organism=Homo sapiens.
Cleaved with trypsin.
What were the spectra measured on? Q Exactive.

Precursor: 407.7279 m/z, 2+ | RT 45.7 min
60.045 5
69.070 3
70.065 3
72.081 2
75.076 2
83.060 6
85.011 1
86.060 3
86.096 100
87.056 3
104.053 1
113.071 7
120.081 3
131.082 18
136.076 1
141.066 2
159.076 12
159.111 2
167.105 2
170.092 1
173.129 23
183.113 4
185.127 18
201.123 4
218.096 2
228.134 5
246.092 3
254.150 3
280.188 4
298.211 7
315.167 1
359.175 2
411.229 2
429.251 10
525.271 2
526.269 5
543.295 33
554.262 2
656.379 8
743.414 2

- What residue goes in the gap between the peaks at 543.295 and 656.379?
  They sit 113.084 apart, and that matches leucine or isoleucine (L/I) (residue mass 113.084).

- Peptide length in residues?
  The peptide is 7 residues long.

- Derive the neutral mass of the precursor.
  The neutral mass is 813.441 Da, from (m/z − 1.00728) × 2.

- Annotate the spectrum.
  185.127 [y1 +R[Label:13C(6)15N(4)]], 298.211 [y2 +L], 429.251 [y3 +M], 543.295 [y4 +N], 656.379 [y5 +I], 743.414 [y6 +S], 159.076 [b2 +AS], 526.269 [y4-NH3], 141.066 [b2-H2O], 254.150 [b3-H2O], 131.082 [a2], 173.129 [internal-SI-CO], 183.113 [internal-SI-H2O], 201.123 [internal-SI], 218.096 [internal-NM-CO], 228.134 [internal-IN], 246.092 [internal-NM], 315.167 [internal-SIN], 359.175 [internal-INM], 60.045 [imm(S)], 86.096 [imm(L/I)], 87.056 [imm(N)], 104.053 [imm(M)]

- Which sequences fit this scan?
  1. ASINMLR[Label:13C(6)15N(4)] (99%)

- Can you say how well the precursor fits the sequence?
  Expected m/z 407.7276; deviation +0.8 ppm.

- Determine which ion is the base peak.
  m/z 86.096: imm(L/I), the immonium ion of leucine or isoleucine.

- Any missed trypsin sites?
  Missed cleavages: none.